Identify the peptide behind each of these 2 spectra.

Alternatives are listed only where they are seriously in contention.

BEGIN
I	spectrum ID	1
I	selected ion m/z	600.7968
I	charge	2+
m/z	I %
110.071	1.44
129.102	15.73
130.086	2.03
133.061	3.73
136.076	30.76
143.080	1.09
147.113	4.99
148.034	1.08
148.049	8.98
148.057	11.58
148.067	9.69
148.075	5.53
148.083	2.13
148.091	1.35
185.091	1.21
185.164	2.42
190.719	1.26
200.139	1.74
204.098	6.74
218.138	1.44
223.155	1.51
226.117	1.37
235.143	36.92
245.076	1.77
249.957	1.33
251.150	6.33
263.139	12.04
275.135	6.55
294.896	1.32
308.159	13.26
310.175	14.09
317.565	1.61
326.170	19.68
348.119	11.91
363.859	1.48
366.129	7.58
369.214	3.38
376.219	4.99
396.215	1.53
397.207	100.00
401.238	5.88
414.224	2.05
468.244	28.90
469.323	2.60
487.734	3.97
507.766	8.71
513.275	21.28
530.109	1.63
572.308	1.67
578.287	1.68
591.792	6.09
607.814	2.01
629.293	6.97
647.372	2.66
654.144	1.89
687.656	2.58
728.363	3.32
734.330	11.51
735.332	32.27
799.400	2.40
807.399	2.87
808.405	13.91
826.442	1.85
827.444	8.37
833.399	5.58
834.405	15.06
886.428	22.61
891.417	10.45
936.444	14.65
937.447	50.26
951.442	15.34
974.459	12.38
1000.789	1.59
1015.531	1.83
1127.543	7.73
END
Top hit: ADKSAVGFDYK
Confidence: confident
Alternative assignments: n/a
Peak annotations: 129.102 y1-H2O+; 130.086 y1-NH3+; 136.076 Imm-Y; 147.113 y1+; 310.175 y2+; 507.766 y9++; 572.308 b6+; 591.792 parent-H2O++; 629.293 y5+; 728.363 y6+; 799.400 y7+; 886.428 y8+; 891.417 b9+

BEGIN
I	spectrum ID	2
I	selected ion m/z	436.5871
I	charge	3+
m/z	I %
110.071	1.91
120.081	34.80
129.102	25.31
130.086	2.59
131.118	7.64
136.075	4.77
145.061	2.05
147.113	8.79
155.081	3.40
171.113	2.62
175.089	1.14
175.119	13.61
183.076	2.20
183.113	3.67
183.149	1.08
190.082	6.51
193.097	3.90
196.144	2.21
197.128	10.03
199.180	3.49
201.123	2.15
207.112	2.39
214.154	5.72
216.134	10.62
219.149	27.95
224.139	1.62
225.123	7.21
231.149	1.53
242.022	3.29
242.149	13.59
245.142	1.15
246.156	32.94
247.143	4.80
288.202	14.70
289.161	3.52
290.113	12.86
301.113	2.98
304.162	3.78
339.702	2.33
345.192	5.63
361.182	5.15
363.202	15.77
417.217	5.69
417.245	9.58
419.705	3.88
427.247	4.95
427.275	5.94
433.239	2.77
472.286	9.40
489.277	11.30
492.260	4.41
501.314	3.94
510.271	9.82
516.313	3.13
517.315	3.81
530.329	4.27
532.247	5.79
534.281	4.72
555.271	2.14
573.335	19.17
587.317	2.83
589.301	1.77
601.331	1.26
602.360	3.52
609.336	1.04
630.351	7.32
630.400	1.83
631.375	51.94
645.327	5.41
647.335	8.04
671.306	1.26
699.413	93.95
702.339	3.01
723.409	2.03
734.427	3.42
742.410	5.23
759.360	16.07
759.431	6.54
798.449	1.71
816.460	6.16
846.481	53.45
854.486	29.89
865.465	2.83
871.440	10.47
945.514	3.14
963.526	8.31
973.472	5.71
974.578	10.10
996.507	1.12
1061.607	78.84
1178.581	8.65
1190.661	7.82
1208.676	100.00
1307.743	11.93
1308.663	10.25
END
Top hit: VFSKFPIKDAR
Confidence: confident
Alternative assignments: n/a
Peak annotations: 120.081 Imm-F; 175.119 y1+; 216.134 SK internal; 219.149 a2+; 245.142 y4++; 246.156 y2+; 247.143 b2+; 345.192 FSK-H2O internal; 361.182 y3+; 363.202 FSK internal; 489.277 y4+; 510.271 FSKF internal; 602.360 y5+; 609.336 b5+; 699.413 y6+; 846.481 y7+; 974.578 y8+; 1061.607 y9+; 1190.661 y10-H2O+; 1208.676 y10+; 1307.743 parent+

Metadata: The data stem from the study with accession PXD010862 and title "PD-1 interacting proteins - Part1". Biological source: Mus musculus. Digest: trypsin. Instrument | Orbitrap Fusion Lumos. Multiply charged fragments may be listed at their singly charged m/z, since the data were charge-deconvoluted.